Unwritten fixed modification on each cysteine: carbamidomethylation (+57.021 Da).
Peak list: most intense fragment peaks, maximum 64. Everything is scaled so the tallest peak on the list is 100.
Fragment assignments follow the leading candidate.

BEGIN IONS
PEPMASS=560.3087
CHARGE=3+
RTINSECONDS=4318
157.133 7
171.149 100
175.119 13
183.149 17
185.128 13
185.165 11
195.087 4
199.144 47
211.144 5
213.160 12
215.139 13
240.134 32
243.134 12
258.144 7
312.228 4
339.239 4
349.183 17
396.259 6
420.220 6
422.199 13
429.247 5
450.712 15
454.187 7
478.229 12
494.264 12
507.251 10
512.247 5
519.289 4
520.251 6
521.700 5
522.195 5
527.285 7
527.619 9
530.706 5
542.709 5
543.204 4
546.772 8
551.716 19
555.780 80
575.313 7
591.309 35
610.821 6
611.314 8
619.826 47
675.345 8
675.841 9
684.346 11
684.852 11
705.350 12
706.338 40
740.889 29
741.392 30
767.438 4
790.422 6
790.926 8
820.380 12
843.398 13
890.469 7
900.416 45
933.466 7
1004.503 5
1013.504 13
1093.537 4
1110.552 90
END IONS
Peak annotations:
| m/z | ion |
|---|---|
| 171.149 | a2 |
| 175.119 | y1 |
| 183.149 | int PI-CO |
| 185.165 | int VL-CO |
| 195.087 | int GH |
| 199.144 | b2 |
| 211.144 | int PI |
| 213.160 | int VL |
| 215.139 | int LE-CO |
| 240.134 | int EK-H2O |
| 243.134 | int LE |
| 258.144 | int EK |
| 312.228 | b3 |
| 339.239 | int KPI |
| 349.183 | y3 |
| 396.259 | int KPIG |
| 422.199 | y7++ |
| 450.712 | y8++ |
| 478.229 | y4 |
| 494.264 | y13+++ |
| 507.251 | y9++ |
| 520.251 | int PIGHD |
| 527.285 | y14+++ |
| 527.619 | y14+++ M+1 |
| 546.772 | y10-H2O++ |
| 555.780 | y10++ |
| 591.309 | y5 |
| 610.821 | y11-H2O++ |
| 611.314 | y11-NH3++ |
| 619.826 | y11++ |
| 675.345 | y12-H2O++ |
| 675.841 | y12-NH3++ |
| 684.346 | y12++ |
| 684.852 | y12++ M+1 |
| 706.338 | y6 |
| 740.889 | y13++ |
| 741.392 | y13++ M+1 |
| 790.422 | y14++ |
| 790.926 | y14++ M+1 |
| 843.398 | y7 |
| 900.416 | y8 |
| 1013.504 | y9 |
| 1093.537 | y10-NH3 |
| 1110.552 | y10 |
Possible identities:
- VVLEKPIGHDLESSR: 99%
Modified residues: none
Theoretical neutral mass: 1677.9050 Da
Error: -0.4 ppm
Explained intensity: 86%
Backbone bonds with an ion: 13 of 14
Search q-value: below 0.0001
Protein: Glucose-6-phosphate 1-dehydrogenase (zwf, O68282)
Observed mass: 1677.904 Da

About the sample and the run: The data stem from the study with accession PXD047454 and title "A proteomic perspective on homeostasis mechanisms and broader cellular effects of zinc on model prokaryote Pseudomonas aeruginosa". Derived from Pseudomonas aeruginosa PAO1. Experimental condition: material: cells; medium: M9 minimal medium; time: 16 h (mid-log phase). The digesting enzyme was trypsin. Note that the instrument was Q Exactive.